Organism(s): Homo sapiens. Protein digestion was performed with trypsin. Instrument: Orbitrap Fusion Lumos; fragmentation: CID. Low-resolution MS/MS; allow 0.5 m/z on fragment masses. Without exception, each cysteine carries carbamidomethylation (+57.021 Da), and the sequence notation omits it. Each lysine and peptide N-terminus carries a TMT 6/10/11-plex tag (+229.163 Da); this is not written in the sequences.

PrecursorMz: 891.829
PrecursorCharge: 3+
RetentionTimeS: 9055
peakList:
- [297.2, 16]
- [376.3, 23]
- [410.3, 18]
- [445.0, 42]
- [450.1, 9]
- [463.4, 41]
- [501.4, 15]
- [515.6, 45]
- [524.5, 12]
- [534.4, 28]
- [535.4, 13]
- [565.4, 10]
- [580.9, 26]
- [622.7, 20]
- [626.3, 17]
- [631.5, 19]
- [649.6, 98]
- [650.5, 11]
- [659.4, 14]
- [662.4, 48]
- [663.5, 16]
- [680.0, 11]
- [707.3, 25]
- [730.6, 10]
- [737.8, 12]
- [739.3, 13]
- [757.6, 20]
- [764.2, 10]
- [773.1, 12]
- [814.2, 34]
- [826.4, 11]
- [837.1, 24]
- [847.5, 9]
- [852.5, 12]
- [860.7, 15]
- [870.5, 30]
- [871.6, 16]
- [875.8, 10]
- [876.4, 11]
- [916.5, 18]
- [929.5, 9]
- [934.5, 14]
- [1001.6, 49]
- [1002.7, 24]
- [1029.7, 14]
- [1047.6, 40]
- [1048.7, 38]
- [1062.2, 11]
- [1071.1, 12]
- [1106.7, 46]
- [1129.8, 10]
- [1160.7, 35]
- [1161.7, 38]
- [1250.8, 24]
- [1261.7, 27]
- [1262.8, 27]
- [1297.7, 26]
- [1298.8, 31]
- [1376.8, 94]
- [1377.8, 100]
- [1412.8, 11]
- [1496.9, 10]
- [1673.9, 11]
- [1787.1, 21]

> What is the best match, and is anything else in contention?
QLSTSTSILTDPAQLPEQASK 99%

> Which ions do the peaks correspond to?
376.3 is y1+, 445.0 is y6++, 463.4 is y2+, 501.4 is y7++, 524.5 is b8++, 534.4 is y3+, 535.4 is y3+ isotope, 565.4 is y8++, 631.5 is b10++, 649.6 is y10++, 659.4 is b4+, 662.4 is y4+, 663.5 is y4+ isotope, 680.0 is b11-H2O++, 707.3 is y11++, 757.6 is y12++, 764.2 is b13-H2O++, 773.1 is b13++, 814.2 is y13++, 837.1 is b14++, 847.5 is b6+, 870.5 is y14++, 916.5 is b7-H2O+, 934.5 is b7+, 1001.6 is y7+, 1002.7 is y7+ isotope, 1029.7 is b8-H2O+, 1047.6 is b8+, 1129.8 is y8+, 1160.7 is b9+, 1261.7 is b10+, 1297.7 is y10+, 1376.8 is b11+, 1377.8 is b11+ isotope, 1412.8 is y11+

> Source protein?
MLX-interacting protein (MLXIP, Q9HAP2), residues 887 to 907.